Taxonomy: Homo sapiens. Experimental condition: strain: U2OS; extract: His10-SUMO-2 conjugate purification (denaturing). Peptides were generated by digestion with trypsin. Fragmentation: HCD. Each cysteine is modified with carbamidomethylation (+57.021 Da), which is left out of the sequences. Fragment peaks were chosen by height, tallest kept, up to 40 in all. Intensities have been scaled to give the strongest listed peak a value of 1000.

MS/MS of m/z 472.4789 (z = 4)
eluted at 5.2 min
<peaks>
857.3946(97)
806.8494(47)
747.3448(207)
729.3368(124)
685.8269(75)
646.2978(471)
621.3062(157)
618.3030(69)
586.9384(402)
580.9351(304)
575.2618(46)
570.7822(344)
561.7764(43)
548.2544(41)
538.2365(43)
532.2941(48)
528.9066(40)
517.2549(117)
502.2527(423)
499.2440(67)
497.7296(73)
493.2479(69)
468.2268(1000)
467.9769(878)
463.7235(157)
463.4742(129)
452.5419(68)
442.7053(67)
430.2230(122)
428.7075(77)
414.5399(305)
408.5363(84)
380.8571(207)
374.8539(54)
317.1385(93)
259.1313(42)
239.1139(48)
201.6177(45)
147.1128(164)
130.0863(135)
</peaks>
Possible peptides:
- RCLSETHGEREPCKK	confident, 99%
Formula: C75H127N27O26S2 | Calculated monoisotopic mass: 1885.8887 Da | Error: -1.2 ppm | Stretches of unproven order: R1-C2, G8-E11, P12-C13
Matched peaks: 147.1128 (y1); 532.2941 (y4); 502.2527 (y8++); 570.7822 (y9++); 380.8571 (y9+++); 621.3062 (y10++); 414.5399 (y10+++); 685.8269 (y11++); 729.3368 (y12++); 317.1385 (b2); 430.2230 (b3); 517.2549 (b4); 259.1313 (b4++); 646.2978 (b5); 747.3448 (b6); 442.7053 (b7++); 452.5419 (b11+++); 806.8494 (b13++); 538.2365 (b13+++); 580.9351 (b14+++); 130.0863 (y1-NH3); 493.2479 (y8-H2O++); 561.7764 (y9-H2O++); 857.3946 (y14-NH3++); 499.2440 (b4-H2O); 618.3030 (a5); 467.9769 (parent-H2O++++); 468.2268 (parent-NH3++++); 239.1139 (int. TH)